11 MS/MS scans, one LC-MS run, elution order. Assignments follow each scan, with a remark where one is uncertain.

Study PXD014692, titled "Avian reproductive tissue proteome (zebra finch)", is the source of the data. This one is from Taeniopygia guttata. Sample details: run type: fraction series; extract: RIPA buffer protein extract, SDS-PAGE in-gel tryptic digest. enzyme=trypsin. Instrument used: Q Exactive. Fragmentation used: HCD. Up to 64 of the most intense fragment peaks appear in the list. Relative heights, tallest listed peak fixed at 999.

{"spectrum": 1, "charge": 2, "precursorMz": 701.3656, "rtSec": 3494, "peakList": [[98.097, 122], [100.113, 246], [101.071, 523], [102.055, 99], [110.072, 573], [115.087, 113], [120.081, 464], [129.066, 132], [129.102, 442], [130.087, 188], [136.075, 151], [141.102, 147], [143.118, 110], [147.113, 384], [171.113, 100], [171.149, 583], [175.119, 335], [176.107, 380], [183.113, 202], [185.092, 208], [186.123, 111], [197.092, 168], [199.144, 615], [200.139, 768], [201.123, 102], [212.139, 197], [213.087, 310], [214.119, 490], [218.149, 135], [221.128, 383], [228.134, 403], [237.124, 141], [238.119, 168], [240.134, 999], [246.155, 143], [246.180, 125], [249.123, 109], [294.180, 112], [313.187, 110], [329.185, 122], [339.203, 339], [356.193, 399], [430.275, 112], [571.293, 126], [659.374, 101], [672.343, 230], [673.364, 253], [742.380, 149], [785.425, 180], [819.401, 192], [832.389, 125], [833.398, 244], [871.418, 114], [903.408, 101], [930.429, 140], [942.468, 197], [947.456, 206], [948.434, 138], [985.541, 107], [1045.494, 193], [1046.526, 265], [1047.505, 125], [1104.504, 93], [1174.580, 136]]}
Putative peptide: NLQVQC[Carbamidomethyl]AQIEAK (90%)
Bond coverage: 7 of 11 | Source protein: Nucleosome assembly protein 1 like 1 (NAP1L1, A0A674GVY1) | Location: 84-95 | Observed mass: 1400.717 Da | Order not fixed by the main ion series: N1-L2, A7-E10
Identified fragments: 147.113 (y1); 218.149 (y2); 659.374 (y6); 819.401 (y7); 947.456 (y8); 1046.526 (y9); 1174.580 (y10); 228.134 (b2); 356.193 (b3); 129.102 (y1-H2O); 130.087 (y1-NH3); 201.123 (y2-NH3); 329.185 (y3-H2O); 930.429 (y8-NH3); 200.139 (a2); 313.187 (internal AQI); 101.071 (imm. Q); 102.055 (imm. E)

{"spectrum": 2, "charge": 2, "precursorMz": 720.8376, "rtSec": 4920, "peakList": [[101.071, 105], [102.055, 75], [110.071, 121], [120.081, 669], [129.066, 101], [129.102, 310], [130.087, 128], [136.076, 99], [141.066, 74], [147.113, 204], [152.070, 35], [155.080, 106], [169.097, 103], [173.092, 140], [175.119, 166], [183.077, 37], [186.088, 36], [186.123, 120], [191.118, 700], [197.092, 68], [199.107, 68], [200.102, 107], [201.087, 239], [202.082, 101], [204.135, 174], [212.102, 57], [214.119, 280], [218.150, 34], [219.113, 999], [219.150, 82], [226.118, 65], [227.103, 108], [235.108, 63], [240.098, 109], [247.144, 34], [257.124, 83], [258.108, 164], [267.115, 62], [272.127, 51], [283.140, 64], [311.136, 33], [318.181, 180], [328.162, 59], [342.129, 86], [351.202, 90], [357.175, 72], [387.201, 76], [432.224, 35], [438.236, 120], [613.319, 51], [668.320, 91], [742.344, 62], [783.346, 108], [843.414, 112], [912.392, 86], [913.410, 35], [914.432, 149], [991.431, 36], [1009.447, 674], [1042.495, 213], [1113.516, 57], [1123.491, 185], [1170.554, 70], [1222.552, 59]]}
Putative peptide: AFVNPEDTESFGK (99%)
Bond coverage: 10 of 12 | Source protein: Microsomal glutathione S-transferase 1 (MGST1, B5G0B4) | Location: 43-55 | Observed mass: 1439.661 Da | Order not fixed by the main ion series: A1-F2, T8-E9
Identified fragments: 147.113 (y1); 204.135 (y2); 351.202 (y3); 438.236 (y4); 668.320 (y6); 783.346 (y7); 912.392 (y8); 1009.447 (y9); 1123.491 (y10); 1222.552 (y11); 219.113 (b2); 318.181 (b3); 432.224 (b4); 129.102 (y1-H2O); 130.087 (y1-NH3); 186.123 (y2-H2O); 991.431 (y9-H2O); 191.118 (a2); 199.107 (internal PE-CO); 212.102 (internal NP); 214.119 (internal VN); 219.150 (internal FV-CO); 227.103 (internal PE); 235.108 (internal SF); 247.144 (internal FV); 342.129 (internal PED); 102.055 (imm. E); 120.081 (imm. F)

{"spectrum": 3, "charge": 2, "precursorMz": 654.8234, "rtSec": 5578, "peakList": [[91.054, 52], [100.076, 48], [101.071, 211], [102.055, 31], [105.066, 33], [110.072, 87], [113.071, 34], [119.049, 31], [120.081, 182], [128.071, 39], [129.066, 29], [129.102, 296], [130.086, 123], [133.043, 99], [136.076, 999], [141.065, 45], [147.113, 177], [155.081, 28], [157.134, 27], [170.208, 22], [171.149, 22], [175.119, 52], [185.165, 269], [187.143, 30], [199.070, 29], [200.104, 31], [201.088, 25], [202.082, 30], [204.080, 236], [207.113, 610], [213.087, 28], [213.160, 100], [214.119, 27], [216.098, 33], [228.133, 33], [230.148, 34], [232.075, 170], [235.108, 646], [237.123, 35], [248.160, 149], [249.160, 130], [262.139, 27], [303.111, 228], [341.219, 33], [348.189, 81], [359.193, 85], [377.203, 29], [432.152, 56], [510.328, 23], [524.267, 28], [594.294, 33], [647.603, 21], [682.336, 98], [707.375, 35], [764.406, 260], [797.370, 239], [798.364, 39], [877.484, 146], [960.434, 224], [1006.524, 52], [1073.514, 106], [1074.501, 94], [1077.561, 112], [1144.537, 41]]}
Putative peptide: C[Carbamidomethyl]AAELGLTNGFR (99%)
Bond coverage: 7 of 11 | Observed mass: 1307.632 Da | Order not fixed by the main ion series: C1-A2, T8-F11
Identified fragments: 175.119 (y1); 594.294 (y5); 707.375 (y6); 764.406 (y7); 877.484 (y8); 1006.524 (y9); 1077.561 (y10); 232.075 (b2); 303.111 (b3); 432.152 (b4); 798.364 (b8-H2O); 133.043 (a1); 204.080 (a2); 102.055 (imm. E); 120.081 (imm. F)
Looks chimeric with: YALYDASFETK, charge 2, m/z 654.31; its peaks: 147.113 (y1); 235.108 (b2); 248.160 (y2); 348.189 (b3); 377.203 (y3); 524.267 (y4); 682.336 (y6); 1073.514 (y9); 1144.537 (y10)

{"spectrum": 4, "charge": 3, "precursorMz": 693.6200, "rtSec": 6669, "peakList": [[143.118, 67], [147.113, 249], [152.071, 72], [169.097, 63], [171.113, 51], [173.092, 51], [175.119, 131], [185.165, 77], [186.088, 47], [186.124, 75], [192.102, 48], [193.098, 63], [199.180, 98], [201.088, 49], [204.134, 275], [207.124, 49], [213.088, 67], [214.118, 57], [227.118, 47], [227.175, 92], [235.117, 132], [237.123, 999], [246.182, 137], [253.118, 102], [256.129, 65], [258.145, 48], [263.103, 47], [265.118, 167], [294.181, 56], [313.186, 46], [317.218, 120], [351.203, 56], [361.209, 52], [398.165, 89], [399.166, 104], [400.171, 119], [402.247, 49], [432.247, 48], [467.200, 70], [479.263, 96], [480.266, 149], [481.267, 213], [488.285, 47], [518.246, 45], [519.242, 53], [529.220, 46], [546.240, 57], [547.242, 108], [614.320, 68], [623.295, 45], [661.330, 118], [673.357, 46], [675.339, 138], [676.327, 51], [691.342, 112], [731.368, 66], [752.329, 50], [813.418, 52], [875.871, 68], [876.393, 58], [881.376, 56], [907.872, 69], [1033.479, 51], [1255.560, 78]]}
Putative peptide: TYSGM[Oxidation]MHSSSLEEMMDVK (45%); else TYSGMM[Oxidation]HSSSLEEMMDVK (45%)
Same sequence; the site is what is uncertain.
Source protein: Acyl-protein thioesterase 1 (LYPLA1, A0A674HNX0) | Location: 202-219 | Observed mass: 2077.838 Da
Identified fragments (first sequence): 147.113 (y1); 246.182 (y2); 361.209 (y3); 623.295 (y5); 752.329 (y6); 881.376 (y7); 1255.560 (y11); 907.872 (y16++); 265.118 (b2); 875.871 (y16-CH4SO++); 237.123 (a2)

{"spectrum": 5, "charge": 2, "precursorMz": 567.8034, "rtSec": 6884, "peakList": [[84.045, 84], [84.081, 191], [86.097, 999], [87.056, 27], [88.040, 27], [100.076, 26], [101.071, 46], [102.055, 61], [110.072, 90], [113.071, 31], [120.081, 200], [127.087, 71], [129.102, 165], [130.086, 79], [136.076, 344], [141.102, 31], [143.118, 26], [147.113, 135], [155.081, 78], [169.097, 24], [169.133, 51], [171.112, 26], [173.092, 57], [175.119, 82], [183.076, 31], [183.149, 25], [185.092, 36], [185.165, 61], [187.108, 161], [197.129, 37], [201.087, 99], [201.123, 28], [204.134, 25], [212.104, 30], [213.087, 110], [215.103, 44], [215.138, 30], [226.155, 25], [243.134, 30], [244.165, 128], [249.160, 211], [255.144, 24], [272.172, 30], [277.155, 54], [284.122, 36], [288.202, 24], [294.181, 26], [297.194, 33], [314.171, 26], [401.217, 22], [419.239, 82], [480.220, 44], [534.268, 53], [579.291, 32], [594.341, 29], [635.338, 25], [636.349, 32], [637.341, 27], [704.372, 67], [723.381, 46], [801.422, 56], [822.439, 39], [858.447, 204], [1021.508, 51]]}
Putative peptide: IYGPGLDFPR (99%)
Bond coverage: 8 of 9 | Observed mass: 1133.592 Da | Order not fixed by the main ion series: G5-L6
Identified fragments: 175.119 (y1); 272.172 (y2); 419.239 (y3); 534.268 (y4); 704.372 (y6); 801.422 (y7); 401.217 (y7++); 858.447 (y8); 1021.508 (y9); 277.155 (b2); 255.144 (y2-NH3); 249.160 (a2); 127.087 (internal GP-CO); 143.118 (internal GL-CO); 155.081 (internal GP); 171.112 (internal GL); 212.104 (internal GPG); 86.097 (imm. L/I); 88.040 (imm. D); 120.081 (imm. F); 136.076 (imm. Y)

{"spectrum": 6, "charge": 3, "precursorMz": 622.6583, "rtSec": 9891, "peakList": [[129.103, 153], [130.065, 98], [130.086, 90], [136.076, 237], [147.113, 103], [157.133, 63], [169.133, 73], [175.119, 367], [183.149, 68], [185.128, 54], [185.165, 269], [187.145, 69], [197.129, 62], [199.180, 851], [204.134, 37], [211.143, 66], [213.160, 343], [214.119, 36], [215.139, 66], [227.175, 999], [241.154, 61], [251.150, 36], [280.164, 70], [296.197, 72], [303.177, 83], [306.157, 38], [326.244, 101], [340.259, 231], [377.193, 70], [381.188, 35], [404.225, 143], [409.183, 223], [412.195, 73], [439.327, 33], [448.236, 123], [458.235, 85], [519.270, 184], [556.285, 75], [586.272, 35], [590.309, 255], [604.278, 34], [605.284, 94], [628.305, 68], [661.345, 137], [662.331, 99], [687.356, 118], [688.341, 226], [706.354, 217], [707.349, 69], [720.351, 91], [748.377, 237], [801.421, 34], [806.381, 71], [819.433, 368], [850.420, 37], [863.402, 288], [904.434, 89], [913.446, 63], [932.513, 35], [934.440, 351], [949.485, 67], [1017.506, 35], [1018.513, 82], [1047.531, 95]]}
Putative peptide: HDGVPVTLIADSAAAAAMR (99%)
Bond coverage: 13 of 18 | Source protein: Methylthioribose-1-phosphate isomerase (MRI1, A0A674HF58) | Location: 247-265 | Observed mass: 1864.953 Da | Order not fixed by the main ion series: H1-V4, P5-T7
Identified fragments: 175.119 (y1); 306.157 (y2); 377.193 (y3); 448.236 (y4); 519.270 (y5); 590.309 (y6); 661.345 (y7); 748.377 (y8); 863.402 (y9); 934.440 (y10); 1047.531 (y11); 409.183 (b4); 706.354 (b7); 819.433 (b8); 932.513 (b9); 688.341 (b7-H2O); 801.421 (b8-H2O); 381.188 (a4); 214.119 (internal AAA); 296.197 (internal VPV)

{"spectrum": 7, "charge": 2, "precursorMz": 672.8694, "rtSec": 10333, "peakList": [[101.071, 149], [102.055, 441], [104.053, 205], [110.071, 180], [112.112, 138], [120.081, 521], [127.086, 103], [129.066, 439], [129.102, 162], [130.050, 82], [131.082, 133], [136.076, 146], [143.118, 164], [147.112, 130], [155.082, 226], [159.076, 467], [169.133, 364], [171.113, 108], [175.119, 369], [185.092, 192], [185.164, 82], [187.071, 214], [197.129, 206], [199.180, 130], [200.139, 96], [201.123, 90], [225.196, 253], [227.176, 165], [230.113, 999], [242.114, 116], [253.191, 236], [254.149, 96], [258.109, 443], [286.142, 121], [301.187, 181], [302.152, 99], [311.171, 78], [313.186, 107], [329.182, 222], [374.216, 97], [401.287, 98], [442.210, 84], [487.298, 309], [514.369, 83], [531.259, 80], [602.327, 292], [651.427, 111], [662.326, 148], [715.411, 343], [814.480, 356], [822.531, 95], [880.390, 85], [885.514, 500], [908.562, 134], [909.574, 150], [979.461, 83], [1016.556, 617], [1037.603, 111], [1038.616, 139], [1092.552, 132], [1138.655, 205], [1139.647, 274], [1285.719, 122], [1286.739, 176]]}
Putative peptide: SAAVMAVLDLAQR (99%)
Bond coverage: 10 of 12 | Source protein: NADH dehydrogenase [ubiquinone] flavoprotein 2, mitochondrial (NDUFV2, B5G0Q5) | Location: 71-83 | Observed mass: 1343.724 Da | Order not fixed by the main ion series: S1-A2, A11-Q12
Identified fragments: 175.119 (y1); 374.216 (y3); 487.298 (y4); 602.327 (y5); 715.411 (y6); 814.480 (y7); 885.514 (y8); 1016.556 (y9); 159.076 (b2); 230.113 (b3); 329.182 (b4); 531.259 (b6); 311.171 (b4-H2O); 442.210 (b5-H2O); 131.082 (a2); 301.187 (a4); 302.152 (internal AVM); 313.186 (internal LAQ); 101.071 (imm. Q); 104.053 (imm. M)
Looks chimeric with: AGEMSGPVFTESGIHIILR, charge 3, m/z 672.02; its peaks: 129.066 (b2); 258.109 (b3); 401.287 (y3); 514.369 (y4); 651.427 (y5); 908.562 (y8); 1037.603 (y9); 1138.655 (y10); 1285.719 (y11)

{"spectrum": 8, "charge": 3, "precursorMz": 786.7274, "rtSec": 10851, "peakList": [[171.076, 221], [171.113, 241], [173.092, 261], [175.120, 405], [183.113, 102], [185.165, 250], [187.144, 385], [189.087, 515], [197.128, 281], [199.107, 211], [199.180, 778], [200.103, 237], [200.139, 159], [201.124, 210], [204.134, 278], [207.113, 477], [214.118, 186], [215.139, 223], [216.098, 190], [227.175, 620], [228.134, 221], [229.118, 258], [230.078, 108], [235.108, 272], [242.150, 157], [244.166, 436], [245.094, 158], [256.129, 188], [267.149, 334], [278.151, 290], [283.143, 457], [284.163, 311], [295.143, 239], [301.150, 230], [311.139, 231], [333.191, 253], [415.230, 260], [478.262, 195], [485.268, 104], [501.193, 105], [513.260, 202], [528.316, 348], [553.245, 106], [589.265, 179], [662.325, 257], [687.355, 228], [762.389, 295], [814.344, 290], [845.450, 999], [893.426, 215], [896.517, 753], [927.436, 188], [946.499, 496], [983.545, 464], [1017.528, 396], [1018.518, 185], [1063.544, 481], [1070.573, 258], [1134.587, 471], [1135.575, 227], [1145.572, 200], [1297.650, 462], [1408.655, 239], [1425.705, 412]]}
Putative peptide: STIDNSTTIQYAGLMHSFIMK (90%)
Bond coverage: 8 of 20 | Source protein: Dynein light chain roadblock (B5FZN6) | Location: 32-52 | Observed mass: 2357.160 Da | Order not fixed by the main ion series: S1-T2, I3-I9, G13-L14, H16-I19, M20-K21
Identified fragments: 278.151 (y2); 762.389 (y6); 893.426 (y7); 1063.544 (y9); 1134.587 (y10); 1297.650 (y11); 1425.705 (y12); 189.087 (b2); 1408.655 (y12-NH3); 171.076 (b2-H2O); 284.163 (b3-H2O); 242.150 (internal AGL)
Looks chimeric with: YFNQNFLLTAQATPTNTVWK, charge 3, m/z 786.40; its peaks: 311.139 (b2); 333.191 (y2); 553.245 (b4); 845.450 (y7); 927.436 (b7); 946.499 (y8)

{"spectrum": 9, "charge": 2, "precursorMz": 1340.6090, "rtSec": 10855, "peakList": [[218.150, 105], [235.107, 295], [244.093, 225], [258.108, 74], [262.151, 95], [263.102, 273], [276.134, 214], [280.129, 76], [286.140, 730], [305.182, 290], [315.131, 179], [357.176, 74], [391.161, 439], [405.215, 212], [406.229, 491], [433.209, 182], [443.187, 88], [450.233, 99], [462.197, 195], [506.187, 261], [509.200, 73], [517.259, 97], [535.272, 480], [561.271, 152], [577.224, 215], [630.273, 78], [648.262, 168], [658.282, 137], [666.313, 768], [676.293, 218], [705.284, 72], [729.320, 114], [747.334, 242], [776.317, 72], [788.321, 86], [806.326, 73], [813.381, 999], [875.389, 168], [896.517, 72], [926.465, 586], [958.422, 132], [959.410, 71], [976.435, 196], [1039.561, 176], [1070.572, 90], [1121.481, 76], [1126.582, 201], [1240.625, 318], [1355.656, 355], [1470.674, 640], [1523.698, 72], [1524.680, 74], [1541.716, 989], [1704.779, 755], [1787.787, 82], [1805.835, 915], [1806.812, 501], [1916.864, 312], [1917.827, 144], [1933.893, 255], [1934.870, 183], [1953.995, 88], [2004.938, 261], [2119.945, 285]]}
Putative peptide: AVDFQDAQTYADDNSLLFMETSAK (99%)
Bond coverage: 20 of 23 | Source protein: small monomeric GTPase (RAB5C, B5G1H7) | Location: 143-166 | Observed mass: 2679.203 Da | Order not fixed by the main ion series: A1-D3, A23-K24
Identified fragments: 218.150 (y2); 305.182 (y3); 406.229 (y4); 535.272 (y5); 666.313 (y6); 813.381 (y7); 926.465 (y8); 1039.561 (y9); 1126.582 (y10); 1240.625 (y11); 1355.656 (y12); 1470.674 (y13); 1541.716 (y14); 1704.779 (y15); 1805.835 (y16); 1933.893 (y17); 2004.938 (y18); 2119.945 (y19); 286.140 (b3); 433.209 (b4); 561.271 (b5); 676.293 (b6); 747.334 (b7); 875.389 (b8); 976.435 (b9); 517.259 (y5-H2O); 1523.698 (y14-H2O); 1524.680 (y14-NH3); 1916.864 (y17-NH3); 658.282 (b6-H2O); 729.320 (b7-H2O); 958.422 (b9-H2O); 959.410 (b9-NH3); 1121.481 (b10-H2O); 405.215 (a4); 235.107 (internal YA); 244.093 (internal QD); 263.102 (internal DF); 276.134 (internal FQ); 315.131 (internal QDA); 391.161 (internal DFQ); 443.187 (internal QDAQ); 462.197 (internal FQDA); 506.187 (internal DFQD)

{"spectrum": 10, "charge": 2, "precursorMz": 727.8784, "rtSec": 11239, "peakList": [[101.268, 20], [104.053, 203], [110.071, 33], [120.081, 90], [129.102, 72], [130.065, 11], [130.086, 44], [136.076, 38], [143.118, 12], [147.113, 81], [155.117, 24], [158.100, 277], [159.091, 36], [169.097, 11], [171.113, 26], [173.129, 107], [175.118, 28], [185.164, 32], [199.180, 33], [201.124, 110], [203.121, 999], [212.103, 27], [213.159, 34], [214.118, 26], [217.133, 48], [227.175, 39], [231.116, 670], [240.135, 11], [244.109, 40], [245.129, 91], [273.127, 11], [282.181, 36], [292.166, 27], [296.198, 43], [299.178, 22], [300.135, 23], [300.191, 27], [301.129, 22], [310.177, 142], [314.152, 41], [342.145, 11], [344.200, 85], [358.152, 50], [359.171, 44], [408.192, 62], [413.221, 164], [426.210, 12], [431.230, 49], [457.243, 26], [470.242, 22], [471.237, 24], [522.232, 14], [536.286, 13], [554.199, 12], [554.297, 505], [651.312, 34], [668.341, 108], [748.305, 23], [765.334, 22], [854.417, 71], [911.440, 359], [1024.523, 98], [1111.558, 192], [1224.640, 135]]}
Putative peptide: MVLSIGWNPFYK (99%)
Bond coverage: 10 of 11 | Source protein: Riboflavin kinase (RFK, A0A674GWZ3) | Location: 61-72 | Observed mass: 1453.742 Da | Order not fixed by the main ion series: M1-V2
Identified fragments: 147.113 (y1); 310.177 (y2); 457.243 (y3); 554.297 (y4); 668.341 (y5); 854.417 (y6); 911.440 (y7); 1024.523 (y8); 1111.558 (y9); 1224.640 (y10); 231.116 (b2); 344.200 (b3); 431.230 (b4); 129.102 (y1-H2O); 130.086 (y1-NH3); 292.166 (y2-H2O); 536.286 (y4-H2O); 651.312 (y5-NH3); 413.221 (b4-H2O); 203.121 (a2); 143.118 (internal IG-CO); 171.113 (internal IG); 173.129 (internal LS-CO); 185.164 (internal VL-CO); 201.124 (internal LS); 212.103 (internal NP); 213.159 (internal VL); 217.133 (internal PF-CO); 244.109 (internal GW); 245.129 (internal PF); 282.181 (internal VLS-H2O); 300.191 (internal VLS); 301.129 (internal WN); 358.152 (internal GWN); 359.171 (internal NPF); 408.192 (internal PFY); 471.237 (internal IGWN); 522.232 (internal NPFY); 104.053 (imm. M); 120.081 (imm. F); 136.076 (imm. Y); 159.091 (imm. W)

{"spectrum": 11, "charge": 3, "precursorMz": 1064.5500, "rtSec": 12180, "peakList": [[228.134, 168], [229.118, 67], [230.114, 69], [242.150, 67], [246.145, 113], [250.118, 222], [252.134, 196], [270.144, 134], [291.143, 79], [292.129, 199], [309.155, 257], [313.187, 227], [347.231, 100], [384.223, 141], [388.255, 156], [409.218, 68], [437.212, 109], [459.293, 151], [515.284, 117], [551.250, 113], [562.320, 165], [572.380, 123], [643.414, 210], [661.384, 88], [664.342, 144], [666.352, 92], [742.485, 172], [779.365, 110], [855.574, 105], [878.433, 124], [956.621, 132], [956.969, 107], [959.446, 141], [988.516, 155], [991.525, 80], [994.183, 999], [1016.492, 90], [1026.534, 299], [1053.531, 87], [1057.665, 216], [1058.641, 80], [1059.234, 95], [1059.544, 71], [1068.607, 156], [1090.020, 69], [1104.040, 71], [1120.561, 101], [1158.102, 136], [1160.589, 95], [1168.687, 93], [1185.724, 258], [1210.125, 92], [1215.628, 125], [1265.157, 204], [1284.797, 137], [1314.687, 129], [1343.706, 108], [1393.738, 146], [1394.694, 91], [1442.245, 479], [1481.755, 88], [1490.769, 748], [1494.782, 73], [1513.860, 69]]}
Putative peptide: NPPPGTVVDTVVTRPEWYDFFIVSQTVK (90%)
Bond coverage: 12 of 27 | Source protein: Piwi-like protein 1 (PIWIL1, H0Z300) | Location: 797-824 | Observed mass: 3190.628 Da | Order not fixed by the main ion series: G5-T6, T10-D19, F20-I22, S24-Q25, T26-K28
Identified fragments: 347.231 (y3); 562.320 (y5); 661.384 (y6); 1068.607 (y9); 1158.102 (y19++); 1215.628 (y20++); 1265.157 (y21++); 1314.687 (y22++); 1393.738 (y24++); 1442.245 (y25++); 1490.769 (y26++); 994.183 (y26+++); 1026.534 (y27+++); 309.155 (b3); 1481.755 (y26-H2O++); 291.143 (b3-H2O); 292.129 (b3-NH3); 1059.544 (b11-H2O); 1053.531 (b19-H2O++); 252.134 (internal PPG)